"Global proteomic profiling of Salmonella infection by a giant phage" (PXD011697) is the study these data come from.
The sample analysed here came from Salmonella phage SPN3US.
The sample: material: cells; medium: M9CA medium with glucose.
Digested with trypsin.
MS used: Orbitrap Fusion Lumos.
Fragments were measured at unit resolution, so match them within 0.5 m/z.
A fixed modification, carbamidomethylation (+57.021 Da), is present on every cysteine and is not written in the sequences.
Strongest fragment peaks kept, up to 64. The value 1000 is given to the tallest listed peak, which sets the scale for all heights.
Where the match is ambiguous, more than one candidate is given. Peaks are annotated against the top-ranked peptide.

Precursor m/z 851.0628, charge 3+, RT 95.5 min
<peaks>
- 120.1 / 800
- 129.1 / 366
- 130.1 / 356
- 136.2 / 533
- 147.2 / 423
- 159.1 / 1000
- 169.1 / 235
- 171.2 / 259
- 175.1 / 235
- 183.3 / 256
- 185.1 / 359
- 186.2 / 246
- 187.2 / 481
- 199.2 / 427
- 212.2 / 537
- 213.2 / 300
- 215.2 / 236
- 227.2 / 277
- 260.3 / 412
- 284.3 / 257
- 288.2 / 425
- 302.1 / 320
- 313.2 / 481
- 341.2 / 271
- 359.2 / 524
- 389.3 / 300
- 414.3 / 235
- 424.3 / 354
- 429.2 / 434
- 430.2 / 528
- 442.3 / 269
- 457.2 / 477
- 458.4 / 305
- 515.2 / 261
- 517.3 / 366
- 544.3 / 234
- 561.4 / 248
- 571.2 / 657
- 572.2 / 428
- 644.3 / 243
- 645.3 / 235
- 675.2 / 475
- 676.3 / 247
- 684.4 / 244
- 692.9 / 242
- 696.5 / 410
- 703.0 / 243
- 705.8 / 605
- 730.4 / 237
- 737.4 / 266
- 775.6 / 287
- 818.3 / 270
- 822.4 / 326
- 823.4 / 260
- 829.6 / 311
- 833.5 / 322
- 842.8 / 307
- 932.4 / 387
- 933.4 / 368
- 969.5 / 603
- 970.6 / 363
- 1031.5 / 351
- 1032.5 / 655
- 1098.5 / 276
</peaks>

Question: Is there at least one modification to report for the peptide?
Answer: No modifications to list.

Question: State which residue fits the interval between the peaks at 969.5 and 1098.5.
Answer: The difference is 129.0, which corresponds to glutamate (E), residue mass 129.0.

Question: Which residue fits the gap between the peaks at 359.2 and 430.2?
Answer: The match is alanine (A): gap 71.0, residue mass 71.0.

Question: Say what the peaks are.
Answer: immonium F (120.1); y(1)-18 (129.1); immonium Y (136.2); y(1) (147.2); immonium W (159.1); y(2) (260.3); b(3)-18 (341.2); b(3) (359.2); y(3) (389.3); b(4) (430.2); y(4)-18 (442.3); b(5) (517.3); y(5)-17 (544.3); y(5) (561.4); b(11)(2+) (571.2); y(12)(2+) (705.8); b(7) (737.4); y(7) (822.4); y(8) (969.5); y(8) isotope (970.6); y(9) (1098.5)

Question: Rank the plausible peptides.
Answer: GDWASGYFGTVPNTEFFNTAELK
Est. probability: 0.99